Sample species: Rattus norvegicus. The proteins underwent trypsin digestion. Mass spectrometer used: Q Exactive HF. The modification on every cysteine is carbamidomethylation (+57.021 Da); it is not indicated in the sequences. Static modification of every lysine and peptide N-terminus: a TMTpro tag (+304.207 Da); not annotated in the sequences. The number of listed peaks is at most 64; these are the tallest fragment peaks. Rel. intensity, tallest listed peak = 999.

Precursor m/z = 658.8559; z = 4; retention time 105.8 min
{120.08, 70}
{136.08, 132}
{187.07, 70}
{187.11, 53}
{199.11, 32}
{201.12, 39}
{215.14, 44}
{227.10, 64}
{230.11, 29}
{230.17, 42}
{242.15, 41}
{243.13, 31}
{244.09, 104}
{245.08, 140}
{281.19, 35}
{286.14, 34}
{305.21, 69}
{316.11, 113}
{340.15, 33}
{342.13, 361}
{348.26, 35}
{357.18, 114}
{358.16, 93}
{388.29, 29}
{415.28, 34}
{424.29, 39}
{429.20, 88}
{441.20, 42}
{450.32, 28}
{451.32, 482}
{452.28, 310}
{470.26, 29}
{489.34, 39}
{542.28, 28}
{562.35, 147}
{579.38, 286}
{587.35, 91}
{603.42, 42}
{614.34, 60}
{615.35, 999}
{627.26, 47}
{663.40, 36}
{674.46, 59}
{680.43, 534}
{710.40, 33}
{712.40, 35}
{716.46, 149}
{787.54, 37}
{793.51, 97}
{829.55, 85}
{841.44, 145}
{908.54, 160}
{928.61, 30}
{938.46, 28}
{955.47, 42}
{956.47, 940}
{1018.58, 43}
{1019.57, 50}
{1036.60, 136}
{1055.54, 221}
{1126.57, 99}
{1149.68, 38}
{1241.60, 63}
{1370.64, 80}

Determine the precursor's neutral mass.
By the relation M = (m/z − 1.00728) × 4, M is 2631.394 Da.

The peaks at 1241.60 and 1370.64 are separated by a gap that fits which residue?
The peaks are 129.04 apart, matching glutamate (E) with residue mass 129.04.

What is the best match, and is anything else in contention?
#1 FYPEDVADELIQDITQK: 0.99

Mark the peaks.
mz,ion
120.08,immonium F
136.08,immonium Y
187.07,int AD
199.11,int PE-CO
215.14,int IT
227.10,int PE
230.11,int TQ
242.15,int IQ
243.13,int EL
244.09,int QD
245.08,int ED
286.14,int DVA
305.21,cleaved tag
316.11,int ADE
340.15,int DEL-H2O
342.13,int PED
357.18,int IQD
358.16,int DEL
424.29,a1
429.20,int ADEL
441.20,int PEDV
451.32,y1
452.28,b1
470.26,int LIQD
562.35,y2-NH3
579.38,y2
587.35,a2
615.35,b2
627.26,int PEDVAD
663.40,y3-NH3
680.43,y3
712.40,b3
793.51,y4
841.44,b4
908.54,y5
938.46,b5-H2O
956.47,b5
1018.58,y6-H2O
1019.57,y6-NH3
1036.60,y6
1055.54,b6
1126.57,b7
1149.68,y7
1241.60,b8
1370.64,b9

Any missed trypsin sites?
Missed cleavages: none.

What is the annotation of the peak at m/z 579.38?
Assignment for m/z 579.38: y2, i.e. the last 2 residues (QK), charge 1+.

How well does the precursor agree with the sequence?
We calculate m/z 658.8555, so the error is +0.6 ppm.

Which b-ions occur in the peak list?
b1, b2, b3, b4, b5, b6, b7, b8 and b9.